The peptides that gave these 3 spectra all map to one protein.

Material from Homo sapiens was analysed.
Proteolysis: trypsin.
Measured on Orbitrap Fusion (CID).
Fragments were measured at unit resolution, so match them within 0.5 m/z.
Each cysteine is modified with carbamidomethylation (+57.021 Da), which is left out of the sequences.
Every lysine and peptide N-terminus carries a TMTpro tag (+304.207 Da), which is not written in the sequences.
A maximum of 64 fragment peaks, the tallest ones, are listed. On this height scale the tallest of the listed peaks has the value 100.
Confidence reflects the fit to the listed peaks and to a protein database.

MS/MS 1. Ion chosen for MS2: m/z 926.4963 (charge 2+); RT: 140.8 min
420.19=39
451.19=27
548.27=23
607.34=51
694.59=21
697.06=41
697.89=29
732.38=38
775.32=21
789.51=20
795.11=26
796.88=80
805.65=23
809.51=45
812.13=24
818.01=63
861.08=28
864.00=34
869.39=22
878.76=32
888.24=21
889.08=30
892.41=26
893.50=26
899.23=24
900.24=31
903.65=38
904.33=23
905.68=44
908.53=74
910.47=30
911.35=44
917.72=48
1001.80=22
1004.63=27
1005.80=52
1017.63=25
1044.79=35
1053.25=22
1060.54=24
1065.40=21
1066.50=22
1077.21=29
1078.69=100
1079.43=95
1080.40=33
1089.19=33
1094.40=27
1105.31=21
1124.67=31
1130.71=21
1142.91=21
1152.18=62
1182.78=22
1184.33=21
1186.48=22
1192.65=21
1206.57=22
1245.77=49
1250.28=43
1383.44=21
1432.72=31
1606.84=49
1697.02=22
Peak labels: y5 607.34 | y10 1206.57 | y12 1432.72 | b1 420.19 | b4 775.32 | b5 903.65 | b6 1017.63 | b7 1130.71 | b8 1245.77 | b11 1606.84 | y9-NH3 1060.54 | precursor-H2O++ 917.72
Match: DLIEQNIDVFDAR
Confidence: 0.99

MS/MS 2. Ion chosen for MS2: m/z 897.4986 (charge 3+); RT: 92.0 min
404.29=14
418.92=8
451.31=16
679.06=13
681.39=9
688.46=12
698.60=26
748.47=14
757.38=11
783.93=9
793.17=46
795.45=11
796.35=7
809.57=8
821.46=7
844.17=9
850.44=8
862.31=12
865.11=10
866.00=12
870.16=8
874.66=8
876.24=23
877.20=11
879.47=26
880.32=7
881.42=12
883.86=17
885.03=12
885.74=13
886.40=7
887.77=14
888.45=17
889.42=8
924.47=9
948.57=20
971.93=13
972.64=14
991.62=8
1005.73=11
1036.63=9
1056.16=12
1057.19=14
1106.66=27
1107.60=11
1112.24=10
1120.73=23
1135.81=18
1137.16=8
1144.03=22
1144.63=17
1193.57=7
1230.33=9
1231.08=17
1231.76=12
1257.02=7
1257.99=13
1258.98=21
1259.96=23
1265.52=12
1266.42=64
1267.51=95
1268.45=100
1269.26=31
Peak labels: y1 451.31 | y3 681.39 | y4 795.45 | y5 924.47 | y6++ 679.06 | y8++ 793.17 | y9++ 850.44 | y12++ 971.93 | y13++ 1036.63 | y15++ 1144.03 | b1 404.29 | b4 748.47 | b7 991.62 | b8 1106.66 | b12++ 948.57 | b13++ 1005.73 | b14++ 1056.16 | b15++ 1120.73 | b6-H2O 874.66 | y4 isotope 796.35 | b8 isotope 1107.60
Match: VSQEGSVDEVKENTEK
Confidence: 0.99

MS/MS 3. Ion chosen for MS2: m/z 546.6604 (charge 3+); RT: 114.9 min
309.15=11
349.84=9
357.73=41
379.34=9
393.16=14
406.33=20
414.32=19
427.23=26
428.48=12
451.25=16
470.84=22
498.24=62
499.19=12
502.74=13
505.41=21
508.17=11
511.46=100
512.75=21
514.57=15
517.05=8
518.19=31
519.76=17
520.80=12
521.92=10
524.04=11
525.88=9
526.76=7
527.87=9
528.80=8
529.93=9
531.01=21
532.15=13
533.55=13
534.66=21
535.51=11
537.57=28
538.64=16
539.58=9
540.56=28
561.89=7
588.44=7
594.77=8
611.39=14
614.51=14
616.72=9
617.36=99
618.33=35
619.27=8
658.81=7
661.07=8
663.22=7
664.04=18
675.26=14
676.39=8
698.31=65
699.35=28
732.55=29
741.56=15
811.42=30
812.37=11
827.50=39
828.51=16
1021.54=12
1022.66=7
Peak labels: y3 427.23 | y4 498.24 | y5 611.39 | y6 698.31 | y6++ 349.84 | y7 811.42 | y7++ 406.33 | y9 1021.54 | y9++ 511.46 | b2 518.19 | b3 617.36 | b4++ 357.73 | b5 827.50 | b6++ 470.84 | b7++ 514.57 | b11++ 732.55 | b7-H2O++ 505.41 | b8-H2O++ 561.89 | y8+++ or b3++ 309.15 | y4 isotope 499.19 | b3 isotope 618.33 | y6 isotope 699.35 | y7 isotope 812.37 | b5 isotope 828.51 | y9 isotope 1022.66
Match: VNVPLISLAHDR
Confidence: 0.99

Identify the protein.
Protein fantom (RPGRIP1L, Q68CZ1).

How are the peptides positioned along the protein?
VNVPLISLAHDR (880-891), VSQEGSVDEVKENTEK (1021-1036), DLIEQNIDVFDAR (1271-1283).

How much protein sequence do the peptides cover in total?
41 of 1315 residues covered (3%).